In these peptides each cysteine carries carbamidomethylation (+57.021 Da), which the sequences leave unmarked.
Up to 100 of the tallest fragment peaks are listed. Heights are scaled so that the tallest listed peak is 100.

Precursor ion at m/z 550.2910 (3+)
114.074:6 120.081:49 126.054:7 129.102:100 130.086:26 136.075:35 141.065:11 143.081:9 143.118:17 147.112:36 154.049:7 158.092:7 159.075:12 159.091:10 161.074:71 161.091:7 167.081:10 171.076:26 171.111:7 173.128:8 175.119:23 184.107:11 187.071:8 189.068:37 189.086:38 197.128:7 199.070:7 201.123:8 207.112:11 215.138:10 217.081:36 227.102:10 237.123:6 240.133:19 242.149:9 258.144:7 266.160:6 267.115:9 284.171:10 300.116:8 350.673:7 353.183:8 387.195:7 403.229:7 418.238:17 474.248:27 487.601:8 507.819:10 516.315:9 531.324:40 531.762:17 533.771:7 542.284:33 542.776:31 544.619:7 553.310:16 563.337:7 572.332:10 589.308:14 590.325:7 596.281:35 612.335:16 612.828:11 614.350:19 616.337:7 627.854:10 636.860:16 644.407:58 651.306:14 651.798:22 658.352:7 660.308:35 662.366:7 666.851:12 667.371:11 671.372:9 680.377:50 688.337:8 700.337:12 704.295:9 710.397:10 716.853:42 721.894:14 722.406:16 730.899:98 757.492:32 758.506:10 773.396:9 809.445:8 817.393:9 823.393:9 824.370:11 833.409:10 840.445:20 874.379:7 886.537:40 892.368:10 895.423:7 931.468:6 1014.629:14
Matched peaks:
129.10,y1-H2O
130.09,y1-NH3
147.11,y1
161.07,a2
189.07,b2
418.24,y3
487.60,y12^3
507.82,y8^2
531.32,y4
544.62,prec-NH3^3
563.34,y9-H2O^2
627.85,y10-H2O^2
636.86,y10^2
644.41,y5
671.37,y11-H2O^2
680.38,y11^2
721.89,y12-H2O^2
730.90,y12^2
757.49,y6
886.54,y7
892.37,b8
1014.63,y8
Proposed sequence: GMTSEEKEILIRDK - 99%
Mods: none
Precursor error: +0.6 ppm
Intensity explained: 40%
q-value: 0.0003
Organism: Homo sapiens

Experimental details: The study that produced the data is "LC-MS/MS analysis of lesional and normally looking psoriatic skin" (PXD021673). Material from Homo sapiens was analysed. Label-free proteomics of skin biopsies comparing lesional and normally looking (uninvolved) skin of plaque psoriasis patients with skin of healthy volunteers. Each patient gave a paired lesional and uninvolved biopsy; volunteers gave one biopsy each (5 per group). Differentially expressed proteins were examined for metabolic changes and estrogen-responsive proteins. Recorded for this sample: material: healthy skin; clinical group: healthy volunteer. Digestion of the proteins employed trypsin. Instrument: Q Exactive, HCD.